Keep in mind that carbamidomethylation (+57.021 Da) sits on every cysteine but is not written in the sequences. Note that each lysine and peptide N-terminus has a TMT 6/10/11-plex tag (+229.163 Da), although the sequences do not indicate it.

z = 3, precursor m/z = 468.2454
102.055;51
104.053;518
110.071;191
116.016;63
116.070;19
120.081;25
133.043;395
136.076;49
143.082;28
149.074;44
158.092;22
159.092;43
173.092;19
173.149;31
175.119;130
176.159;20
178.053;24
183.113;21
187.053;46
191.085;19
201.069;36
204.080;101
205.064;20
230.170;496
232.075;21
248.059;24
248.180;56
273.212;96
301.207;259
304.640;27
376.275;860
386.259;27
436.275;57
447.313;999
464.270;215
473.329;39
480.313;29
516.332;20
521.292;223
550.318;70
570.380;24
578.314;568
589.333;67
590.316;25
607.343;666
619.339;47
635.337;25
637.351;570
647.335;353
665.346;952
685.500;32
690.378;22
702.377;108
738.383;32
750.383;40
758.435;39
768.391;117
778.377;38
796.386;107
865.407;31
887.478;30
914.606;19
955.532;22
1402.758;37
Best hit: AYGGSMCAK
Estimated probability: 0.99
Monoisotopic mass: 1401.7150 Da
Precursor error: -0.5 ppm
Protein: Large ribosomal subunit protein eL34 (RPL34, P49207)
Residues: 77-85
Species: Homo sapiens
Measured neutral mass: 1401.714 Da
Stretches of unproven order: none
Annotation:
- 104.05: Imm-M
- 133.04: Imm-C(cam)
- 136.08: Imm-Y
- 204.08: internal CA-28
- 230.17: intact tag
- 232.08: internal CA
- 273.21: a1
- 301.21: b1
- 376.28: y1
- 436.28: a2
- 447.31: y2
- 464.27: b2
- 521.29: b3
- 550.32: a4
- 578.31: b4
- 589.33: y3-18
- 590.32: y3-17
- 607.34: y3
- 637.35: a5
- 647.34: b5-18
- 665.35: b5
- 738.38: y4
- 768.39: a6
- 778.38: b6-18
- 796.39: b6
- 865.41: y6-17

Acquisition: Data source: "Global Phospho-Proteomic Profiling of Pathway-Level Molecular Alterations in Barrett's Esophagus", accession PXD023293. The origin of the sample is Homo sapiens. Sample details: material: esophageal biopsy; multiplexed: Barrett's esophagus, paired adjacent normal and non-Barrett's control biopsies. Proteins were digested with trypsin. The instrument in this experiment was Q Exactive HF-X. Fragment peaks have been charge-reduced to 1+ wherever their charge could be determined.